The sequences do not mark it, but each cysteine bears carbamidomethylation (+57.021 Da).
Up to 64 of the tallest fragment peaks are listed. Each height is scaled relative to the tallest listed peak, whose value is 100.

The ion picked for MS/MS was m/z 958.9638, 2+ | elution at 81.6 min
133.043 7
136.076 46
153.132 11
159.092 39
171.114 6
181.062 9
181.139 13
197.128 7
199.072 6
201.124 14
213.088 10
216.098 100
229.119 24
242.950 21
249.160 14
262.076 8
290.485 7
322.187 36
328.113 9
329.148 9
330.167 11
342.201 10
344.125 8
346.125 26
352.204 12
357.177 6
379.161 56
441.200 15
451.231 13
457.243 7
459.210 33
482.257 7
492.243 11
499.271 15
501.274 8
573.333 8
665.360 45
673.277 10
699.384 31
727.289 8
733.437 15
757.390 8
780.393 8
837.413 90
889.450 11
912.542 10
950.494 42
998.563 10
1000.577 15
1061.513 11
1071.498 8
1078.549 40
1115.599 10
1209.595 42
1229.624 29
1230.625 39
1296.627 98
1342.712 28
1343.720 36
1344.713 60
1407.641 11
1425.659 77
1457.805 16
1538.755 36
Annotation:
* 322.187 = y2
* 451.231 = y3
* 665.360 = y5
* 780.393 = y6
* 837.413 = y7
* 950.494 = y8
* 1078.549 = y9
* 1209.595 = y10
* 1296.627 = y11
* 1425.659 = y12
* 1538.755 = y13
* 216.098 = b2
* 379.161 = b3
* 492.243 = b4
* 1061.513 = y9-NH3
* 1407.641 = y12-H2O
* 199.072 = b2-NH3
* 171.114 = internal IG
* 330.167 = internal LES
* 459.210 = internal DTIE
* 136.076 = imm Y
Candidate: SQYLESMQIGDTIEFR
P(correct): 99%
PTMs: none; Molecular formula: C83H129N21O29S; Source protein: NADH-cytochrome b5 reductase 3 (CYB5R3, P00387); Protein's organism: Homo sapiens; Measured neutral mass: 1915.913 Da

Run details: Taxonomy: Homo sapiens. Sample details: strain: HCA2-hTert; material: primary fibroblasts; genotype: ATG7 knockout; treatment: heavy SILAC labeling (13C6 Arg, 13C6 Lys); time: 6 days of labeling; medium: SILAC MEM with 15% dialyzed FBS; setting: confluent quiescent culture. The fragments were produced by HCD.